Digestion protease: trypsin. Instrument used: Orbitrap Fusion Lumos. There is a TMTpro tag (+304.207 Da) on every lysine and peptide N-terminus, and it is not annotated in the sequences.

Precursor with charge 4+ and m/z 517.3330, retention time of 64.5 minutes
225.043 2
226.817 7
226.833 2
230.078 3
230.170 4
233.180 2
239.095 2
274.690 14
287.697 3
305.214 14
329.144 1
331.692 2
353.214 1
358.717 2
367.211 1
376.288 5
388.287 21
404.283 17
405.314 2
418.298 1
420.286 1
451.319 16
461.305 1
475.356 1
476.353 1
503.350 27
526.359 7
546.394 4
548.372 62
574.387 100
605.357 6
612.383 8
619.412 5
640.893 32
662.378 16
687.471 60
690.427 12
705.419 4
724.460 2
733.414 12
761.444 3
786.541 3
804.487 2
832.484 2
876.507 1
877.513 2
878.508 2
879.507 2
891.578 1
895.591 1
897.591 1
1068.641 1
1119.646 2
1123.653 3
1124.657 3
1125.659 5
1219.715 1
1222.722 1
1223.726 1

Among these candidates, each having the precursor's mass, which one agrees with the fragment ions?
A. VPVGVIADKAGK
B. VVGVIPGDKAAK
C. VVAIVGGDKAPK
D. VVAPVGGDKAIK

C

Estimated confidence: 0.99
Fragment matches:
mz,ion
230.078,internal-GGD
274.690,y2++
305.214,whole tag
329.144,internal-VGGD
376.288,a1
404.283,b1
451.319,y1
475.356,a2
503.350,b2
526.359,y4++
546.394,a3
548.372,y2
574.387,b3
605.357,internal-GDK
612.383,y6++
619.412,y3
640.893,y7++
662.378,internal-GGDK
687.471,b4
690.427,y8++
724.460,b9++
786.541,b5